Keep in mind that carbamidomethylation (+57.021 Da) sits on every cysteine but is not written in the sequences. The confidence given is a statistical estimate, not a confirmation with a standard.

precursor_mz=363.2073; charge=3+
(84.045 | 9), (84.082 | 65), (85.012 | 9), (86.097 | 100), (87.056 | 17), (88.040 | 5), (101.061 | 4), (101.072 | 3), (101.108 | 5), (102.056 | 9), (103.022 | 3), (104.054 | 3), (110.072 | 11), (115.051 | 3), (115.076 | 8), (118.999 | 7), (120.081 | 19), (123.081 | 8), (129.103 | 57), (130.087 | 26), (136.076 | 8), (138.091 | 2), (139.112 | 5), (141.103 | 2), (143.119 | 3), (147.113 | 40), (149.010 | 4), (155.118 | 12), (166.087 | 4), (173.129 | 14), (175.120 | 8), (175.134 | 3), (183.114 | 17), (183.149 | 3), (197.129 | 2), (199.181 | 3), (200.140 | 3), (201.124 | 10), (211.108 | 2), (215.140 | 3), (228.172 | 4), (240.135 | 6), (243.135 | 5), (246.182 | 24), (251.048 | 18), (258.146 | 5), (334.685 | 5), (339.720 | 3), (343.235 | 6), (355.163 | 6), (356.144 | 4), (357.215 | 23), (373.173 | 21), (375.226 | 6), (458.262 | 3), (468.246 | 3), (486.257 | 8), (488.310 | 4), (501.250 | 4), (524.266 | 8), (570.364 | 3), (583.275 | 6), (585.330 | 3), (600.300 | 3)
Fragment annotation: 147.113 (y1 +K); 246.182 (y2 +V); 375.226 (y3 +E); 488.310 (y4 +I); 258.146 (b2 +KE); 373.173 (b3 +D); 486.257 (b4 +L); 600.300 (b5 +N); 129.103 (y1-H2O); 130.087 (y1-NH3); 228.172 (y2-H2O); 357.215 (y3-H2O); 585.330 (y5-NH3); 240.135 (b2-H2O); 355.163 (b3-H2O); 356.144 (b3-NH3); 468.246 (b4-H2O); 583.275 (b5-NH3); 101.108 (a1); 458.262 (a4); 215.140 (IE-CO internal); 243.135 (IE internal); 84.045 (imm E-H2O); 84.082 (imm K-NH3); 86.097 (imm L/I); 87.056 (imm N); 88.040 (imm D); 102.056 (imm E)
Candidate peptides:
* KEDLNIEVK, high, 99%
Chemical formula: C47H82N12O17
Monoisotopic mass: 1086.5921 Da
Cleavages seen: 7 of 8
Observed mass: 1086.600 Da
Order not shown by the fragments: K1-E2

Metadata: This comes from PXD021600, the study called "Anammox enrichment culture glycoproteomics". The study's record names Candidatus Kuenenia stuttgartensis and Candidatus Brocadia sapporoensis. Bead-beating lysis, TCA precipitation, reduction/alkylation, trypsin digestion, HLB desalting, optional ZIC glycopeptide enrichment or in-gel digestion; nanoLC C18 on Q Exactive Plus, DDA top10 (MS2 17K or 140K resolution). Experimental condition: material: enrichment culture biomass. The digestion used trypsin. Fragmentation: HCD.